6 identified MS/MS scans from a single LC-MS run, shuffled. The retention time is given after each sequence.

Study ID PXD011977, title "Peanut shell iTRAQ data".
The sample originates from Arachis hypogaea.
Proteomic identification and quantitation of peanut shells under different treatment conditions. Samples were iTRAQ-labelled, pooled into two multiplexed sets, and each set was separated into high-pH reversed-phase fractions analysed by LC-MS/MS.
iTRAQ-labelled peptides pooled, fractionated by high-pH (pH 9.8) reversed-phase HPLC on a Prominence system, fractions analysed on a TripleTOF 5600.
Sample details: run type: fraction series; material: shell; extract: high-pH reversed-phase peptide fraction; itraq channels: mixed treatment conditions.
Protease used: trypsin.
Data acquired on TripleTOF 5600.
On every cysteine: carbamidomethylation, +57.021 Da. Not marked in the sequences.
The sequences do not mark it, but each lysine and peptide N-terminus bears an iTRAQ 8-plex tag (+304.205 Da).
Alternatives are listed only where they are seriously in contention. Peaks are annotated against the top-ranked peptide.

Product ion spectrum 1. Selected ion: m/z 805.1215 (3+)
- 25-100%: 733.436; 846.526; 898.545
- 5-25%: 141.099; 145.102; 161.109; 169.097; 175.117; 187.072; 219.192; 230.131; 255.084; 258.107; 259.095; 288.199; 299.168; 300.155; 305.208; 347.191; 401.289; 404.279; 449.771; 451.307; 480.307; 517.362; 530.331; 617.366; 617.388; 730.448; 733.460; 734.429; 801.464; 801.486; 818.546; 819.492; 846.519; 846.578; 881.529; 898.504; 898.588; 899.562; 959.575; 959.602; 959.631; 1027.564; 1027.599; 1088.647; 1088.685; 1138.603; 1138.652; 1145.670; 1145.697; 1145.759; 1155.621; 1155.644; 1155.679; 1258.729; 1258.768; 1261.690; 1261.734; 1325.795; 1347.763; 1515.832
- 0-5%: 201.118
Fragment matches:
y(8): 898.545
b(5): 846.526
b(4): 733.436
b(1): 404.279
b(8): 1145.670
y(16)++: 898.504
y(5): 617.366
y(9): 1027.564
int QE: 258.107
b(6): 959.602
y(10): 1155.644
y(6): 730.448
b(7): 1088.647
y(1): 175.117
b(2): 517.362
y(2): 288.199
int PA: 169.097
int IEG: 300.155
y(8)++: 449.771
int EG: 187.072
b(11): 1515.832
b(9): 1258.768
y(7): 801.486
y(4): 530.331
y(10)-NH3: 1138.603
Suggested sequence: VLTDLIEGLQEPALSLELR
Estimated confidence: firm
Recorded at 61.7 min

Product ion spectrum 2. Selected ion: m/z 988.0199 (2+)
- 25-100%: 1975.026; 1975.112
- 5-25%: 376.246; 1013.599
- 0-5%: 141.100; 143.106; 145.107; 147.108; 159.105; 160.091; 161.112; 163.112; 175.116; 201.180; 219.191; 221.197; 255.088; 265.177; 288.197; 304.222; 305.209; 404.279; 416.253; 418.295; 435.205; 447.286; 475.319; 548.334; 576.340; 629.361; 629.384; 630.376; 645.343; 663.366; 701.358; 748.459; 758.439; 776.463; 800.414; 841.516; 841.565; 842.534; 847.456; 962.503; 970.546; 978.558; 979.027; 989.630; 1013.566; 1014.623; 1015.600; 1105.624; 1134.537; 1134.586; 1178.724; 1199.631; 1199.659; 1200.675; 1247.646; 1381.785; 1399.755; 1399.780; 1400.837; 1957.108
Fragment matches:
b(1): 376.246
b(7): 962.503
cleaved tag: 305.209
b(3): 576.340
b(2): 447.286
y(13): 1399.755
y(9): 1013.566
y(7): 841.516
b(4): 663.366
prec-H2O++: 979.027
y(1): 175.116
a(3): 548.334
b(9): 1134.537
b(10): 1247.646
y(3): 416.253
y(2): 288.197
y(15)++: 800.414
y(11): 1199.631
b(4)-H2O: 645.343
b(5)-H2O: 758.439
y(5): 629.384
Suggested sequence: AAESIADGDLVNVQIR
Estimated confidence: firm
Recorded at 30.6 min

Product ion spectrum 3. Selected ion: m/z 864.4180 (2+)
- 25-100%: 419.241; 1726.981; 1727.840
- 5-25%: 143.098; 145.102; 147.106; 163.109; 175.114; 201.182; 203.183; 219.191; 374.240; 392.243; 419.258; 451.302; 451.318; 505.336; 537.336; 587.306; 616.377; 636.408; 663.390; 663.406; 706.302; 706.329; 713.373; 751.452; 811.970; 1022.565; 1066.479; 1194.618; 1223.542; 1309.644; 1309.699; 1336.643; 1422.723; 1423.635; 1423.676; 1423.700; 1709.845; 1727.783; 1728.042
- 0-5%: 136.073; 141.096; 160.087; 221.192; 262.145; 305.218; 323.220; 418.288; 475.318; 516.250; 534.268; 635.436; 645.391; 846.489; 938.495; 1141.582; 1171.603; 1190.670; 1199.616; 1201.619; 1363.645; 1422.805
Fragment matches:
y(3): 419.241
b(1): 392.243
y(6): 706.302
b(10): 1309.644
b(7): 1022.565
y(11): 1223.542
b(4): 663.406
y(12): 1336.643
b(9): 1194.618
b(2): 505.336
cleaved tag: 305.218
b(4)-H2O: 645.391
y(4): 534.268
y(4)-H2O: 516.250
Suggested sequence: SISAPFDGDDPFR
Estimated confidence: firm
Recorded at 30.6 min

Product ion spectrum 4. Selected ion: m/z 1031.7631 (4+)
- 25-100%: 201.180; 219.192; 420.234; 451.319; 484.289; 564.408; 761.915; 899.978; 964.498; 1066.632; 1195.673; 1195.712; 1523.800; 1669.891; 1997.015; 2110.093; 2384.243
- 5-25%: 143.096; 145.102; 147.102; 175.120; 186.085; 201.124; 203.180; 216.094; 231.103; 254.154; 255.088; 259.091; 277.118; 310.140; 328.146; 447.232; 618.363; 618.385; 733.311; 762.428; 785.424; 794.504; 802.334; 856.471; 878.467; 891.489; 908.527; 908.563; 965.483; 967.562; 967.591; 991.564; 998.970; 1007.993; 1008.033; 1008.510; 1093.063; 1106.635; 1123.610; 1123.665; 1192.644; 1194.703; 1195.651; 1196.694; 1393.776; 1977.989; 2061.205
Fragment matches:
b(5): 1195.673
y(1): 451.319
y(15): 1997.015
b(1): 420.234
b(8)++: 761.915
b(10)++: 899.978
b(9): 1669.891
y(2): 564.408
y(16): 2110.093
b(3)++: 484.289
b(11)++: 964.498
b(16): 2384.243
b(4): 1066.632
b(12)++: 1007.993
b(3): 967.562
int EE: 259.091
b(7): 1393.776
int SI: 201.124
y(4): 794.504
y(5): 908.527
b(14)++: 1093.063
y(6)-H2O: 991.564
y(7): 1123.610
int EF: 277.118
Suggested sequence: DKDVEPTEFEESIGQALFDLENTNTELK
Estimated confidence: firm
Recorded at 56.6 min

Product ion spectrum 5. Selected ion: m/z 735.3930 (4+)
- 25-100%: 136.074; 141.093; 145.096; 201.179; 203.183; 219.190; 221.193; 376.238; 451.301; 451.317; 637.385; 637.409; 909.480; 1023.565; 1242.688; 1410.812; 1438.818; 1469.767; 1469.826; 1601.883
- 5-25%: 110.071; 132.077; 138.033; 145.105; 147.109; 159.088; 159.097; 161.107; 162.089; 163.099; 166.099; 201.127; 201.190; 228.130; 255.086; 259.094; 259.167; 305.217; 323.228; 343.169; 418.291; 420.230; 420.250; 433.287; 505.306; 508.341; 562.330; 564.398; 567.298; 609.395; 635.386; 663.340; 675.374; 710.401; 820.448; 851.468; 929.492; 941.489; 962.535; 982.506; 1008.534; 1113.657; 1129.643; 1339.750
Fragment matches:
y(1): 451.317
b(5): 1242.688
Imm-Y: 136.074
b(7): 1438.818
b(8): 1601.883
y(2): 637.409
b(4): 1113.657
b(3)-H2O: 663.340
b(6): 1339.750
b(2): 567.298
Suggested sequence: DFNKEPVYVTGADQEWK
Estimated confidence: firm
Recorded at 22.2 min

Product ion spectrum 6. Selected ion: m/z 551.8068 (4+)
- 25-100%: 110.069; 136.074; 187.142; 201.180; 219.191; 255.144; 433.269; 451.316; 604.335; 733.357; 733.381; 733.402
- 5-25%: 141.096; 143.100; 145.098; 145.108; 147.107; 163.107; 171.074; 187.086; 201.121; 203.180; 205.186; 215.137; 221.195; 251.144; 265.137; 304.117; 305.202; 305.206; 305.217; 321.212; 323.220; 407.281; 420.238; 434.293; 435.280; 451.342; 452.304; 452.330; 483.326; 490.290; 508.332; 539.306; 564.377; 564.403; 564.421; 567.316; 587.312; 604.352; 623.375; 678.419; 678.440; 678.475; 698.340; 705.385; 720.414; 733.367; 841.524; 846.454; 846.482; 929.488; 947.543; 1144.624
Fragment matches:
y(1): 451.316
Imm-Y: 136.074
b(1): 433.269
b(4): 733.381
b(3): 604.335
b(5): 846.454
y(2): 564.403
b(6)-H2O: 929.488
y(3): 678.440
b(2): 490.290
a(4): 705.385
b(3)-NH3: 587.312
y(4): 841.524
y(7): 1144.624
y(1)-NH3: 434.293
Suggested sequence: QGNEITISTDYNIK
Estimated confidence: firm
Recorded at 19.9 min